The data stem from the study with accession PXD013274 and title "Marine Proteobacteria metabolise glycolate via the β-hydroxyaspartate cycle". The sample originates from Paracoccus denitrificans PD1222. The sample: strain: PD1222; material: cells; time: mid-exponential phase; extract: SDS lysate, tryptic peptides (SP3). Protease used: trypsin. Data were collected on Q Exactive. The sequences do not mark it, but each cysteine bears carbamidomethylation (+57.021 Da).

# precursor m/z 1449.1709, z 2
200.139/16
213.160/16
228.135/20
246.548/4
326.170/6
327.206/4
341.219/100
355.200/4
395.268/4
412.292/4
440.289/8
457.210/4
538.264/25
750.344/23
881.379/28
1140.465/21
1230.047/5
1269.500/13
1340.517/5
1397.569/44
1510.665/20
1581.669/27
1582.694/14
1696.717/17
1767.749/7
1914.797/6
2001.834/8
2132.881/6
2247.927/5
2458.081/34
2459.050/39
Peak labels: 200.14 is int. VQ-CO, 213.16 is b2, 228.14 is int. VQ, 326.17 is int. PLD, 327.21 is int. VQV, 341.22 is b3, 412.29 is a4, 440.29 is b4, 457.21 is int. PLDM, 538.26 is y4, 750.34 is y6, 881.38 is y7, 1140.47 is y10, 1269.50 is y11, 1340.52 is y12, 1397.57 is y13, 1510.67 is y14, 1581.67 is y15, 1696.72 is y16, 1767.75 is y17, 1914.80 is y18, 2001.83 is y19, 2132.88 is y20, 2247.93 is y21, 2458.08 is y23
Rank 1: LVQVPLDMSFADALGAEGSDMPDAYER (0.99)
Modified residues: none
Theoretical neutral mass: 2896.3259 Da
Precursor error: +0.5 ppm
Matched intensity: 87%
Bond coverage: 18 of 26
Order taken from the database: L1-V2, P5-L6, G18-D20, P22-D23, A24-R27